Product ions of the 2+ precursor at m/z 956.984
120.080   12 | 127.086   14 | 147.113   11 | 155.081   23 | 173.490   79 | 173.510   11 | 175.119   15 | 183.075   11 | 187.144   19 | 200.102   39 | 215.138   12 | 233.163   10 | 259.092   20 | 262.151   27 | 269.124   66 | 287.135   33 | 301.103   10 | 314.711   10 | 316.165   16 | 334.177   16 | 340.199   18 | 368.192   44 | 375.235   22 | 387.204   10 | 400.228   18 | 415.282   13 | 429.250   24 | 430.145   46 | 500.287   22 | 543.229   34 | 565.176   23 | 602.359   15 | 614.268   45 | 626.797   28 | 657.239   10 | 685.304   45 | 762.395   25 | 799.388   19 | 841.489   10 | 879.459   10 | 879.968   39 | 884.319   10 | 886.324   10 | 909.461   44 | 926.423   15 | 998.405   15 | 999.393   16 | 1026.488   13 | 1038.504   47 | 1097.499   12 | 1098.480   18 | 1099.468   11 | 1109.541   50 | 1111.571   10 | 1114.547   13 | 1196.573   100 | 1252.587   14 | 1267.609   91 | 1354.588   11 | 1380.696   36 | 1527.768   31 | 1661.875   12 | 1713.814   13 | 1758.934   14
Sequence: AQSVFLASAEFC(cam)NILSR (confident, 99%)
Theoretical neutral mass: 1911.9513 Da; Explained intensity: 47%; Bonds covered: 14 of 16; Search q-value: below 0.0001; Source protein: Death domain-associated protein 6 (Daxx, O35613); Protein positions: 101-117; Taxon: Mus musculus; Residues whose order the peaks leave open: A1-Q2, N13-I14
Interpreted peaks: 120.080: imm(F); 175.119: y1; 183.075: b2-NH3; 200.102: b2; 262.151: y2; 269.124: b3-H2O; 287.135: b3; 316.165: internal-SVF-H2O; 334.177: internal-SVF; 368.192: b4-H2O; 375.235: y3; 602.359: y5; 762.395: y6; 909.461: y7; 1038.504: y8; 1109.541: y9; 1196.573: y10; 1267.609: y11; 1380.696: y12; 1527.768: y13

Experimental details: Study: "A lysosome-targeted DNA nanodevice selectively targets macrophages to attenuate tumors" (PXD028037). The sample comes from Mus musculus. The protease here was trypsin. For these measurements the instrument was Orbitrap Fusion Lumos and fragmentation was done by HCD.